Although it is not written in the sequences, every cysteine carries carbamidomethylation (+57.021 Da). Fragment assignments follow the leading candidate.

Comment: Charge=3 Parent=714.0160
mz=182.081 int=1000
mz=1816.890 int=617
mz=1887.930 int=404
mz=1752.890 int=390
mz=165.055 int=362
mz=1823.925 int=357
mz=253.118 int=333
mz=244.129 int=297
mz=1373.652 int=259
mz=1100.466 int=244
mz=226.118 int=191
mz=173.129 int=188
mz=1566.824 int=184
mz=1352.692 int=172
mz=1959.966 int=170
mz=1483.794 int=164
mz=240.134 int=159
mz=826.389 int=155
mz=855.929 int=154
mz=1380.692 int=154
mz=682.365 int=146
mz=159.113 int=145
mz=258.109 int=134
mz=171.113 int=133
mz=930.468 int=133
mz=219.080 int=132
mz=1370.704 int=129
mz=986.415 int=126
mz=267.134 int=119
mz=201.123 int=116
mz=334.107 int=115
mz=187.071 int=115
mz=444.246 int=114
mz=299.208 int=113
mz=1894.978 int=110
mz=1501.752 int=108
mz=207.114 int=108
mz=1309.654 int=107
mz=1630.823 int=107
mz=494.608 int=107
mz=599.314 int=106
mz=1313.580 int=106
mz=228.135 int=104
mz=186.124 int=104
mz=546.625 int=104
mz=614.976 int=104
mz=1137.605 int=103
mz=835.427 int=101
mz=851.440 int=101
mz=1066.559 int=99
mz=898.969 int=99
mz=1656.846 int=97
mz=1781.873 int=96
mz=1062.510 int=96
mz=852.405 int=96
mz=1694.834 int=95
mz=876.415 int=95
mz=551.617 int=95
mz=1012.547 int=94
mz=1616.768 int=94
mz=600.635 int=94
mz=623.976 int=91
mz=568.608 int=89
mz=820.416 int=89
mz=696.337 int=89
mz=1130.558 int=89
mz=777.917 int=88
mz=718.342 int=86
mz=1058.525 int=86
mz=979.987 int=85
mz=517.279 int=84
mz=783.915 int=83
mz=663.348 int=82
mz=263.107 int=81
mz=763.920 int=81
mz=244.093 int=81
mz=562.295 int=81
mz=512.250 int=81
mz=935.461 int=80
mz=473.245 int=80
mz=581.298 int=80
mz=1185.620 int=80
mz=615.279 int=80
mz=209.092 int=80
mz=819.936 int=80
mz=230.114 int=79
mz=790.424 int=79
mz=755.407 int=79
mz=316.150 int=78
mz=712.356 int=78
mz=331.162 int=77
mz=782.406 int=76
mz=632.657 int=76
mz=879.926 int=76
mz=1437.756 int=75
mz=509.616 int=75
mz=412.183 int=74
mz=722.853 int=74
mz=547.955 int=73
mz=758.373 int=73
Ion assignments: 182.081 [y1 +Y], 253.118 [y2 +A], 201.123 [b2 +LS], 316.150 [b3 +D], 444.246 [b4 +K], 758.373 [b8], 1058.525 [b11 +GSR], 1370.704 [b14 +KPS], 1483.794 [b15 +I], 1630.823 [b16 +M[+15.9949]], 851.440 [b17++ +A], 1816.890 [b18 +D], 1887.930 [b19 +A], 979.987 [b20++ +A], 1352.692 [b14-H2O], 1566.824 [b16-CH4SO], 1752.890 [b18-CH4SO], 1823.925 [b19-CH4SO], 935.461 [b19-H2O++], 1894.978 [b20-CH4SO], 173.129 [a2], 244.093 [internal GGE], 258.109 [internal GEA], 331.162 [internal SDK], 334.107 [internal M[+15.9949]AD]
Possible peptides: {"LSDKGGEAGSRKPSIM[+15.9949]ADAAY": "very high, 99%"}
Modified residues: oxidation on M16
Taxon: Caenorhabditis elegans
Residues whose order the peaks leave open: L1-S2, G5-A8, G9-R11, K12-S14

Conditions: Taxonomy: Caenorhabditis elegans. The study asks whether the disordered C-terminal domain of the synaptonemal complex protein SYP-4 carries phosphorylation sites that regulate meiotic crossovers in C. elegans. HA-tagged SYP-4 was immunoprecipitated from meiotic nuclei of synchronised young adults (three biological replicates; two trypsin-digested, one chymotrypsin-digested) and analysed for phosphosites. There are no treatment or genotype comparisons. Sample conditions: strain: syp-4::ha(ie29); gfp::cosa-1(meIs8); genotype: HA-tagged SYP-4, GFP-tagged COSA-1; material: meiotic nuclei from germline; time: young adult (48 hours after L1); medium: peptone-enriched nematode growth medium with E. coli OP50; treatment: bait: anti-HA antibody (SYP-4::HA); extract: anti-HA immunoprecipitation, in-gel digestion. The proteins were cleaved with chymotrypsin.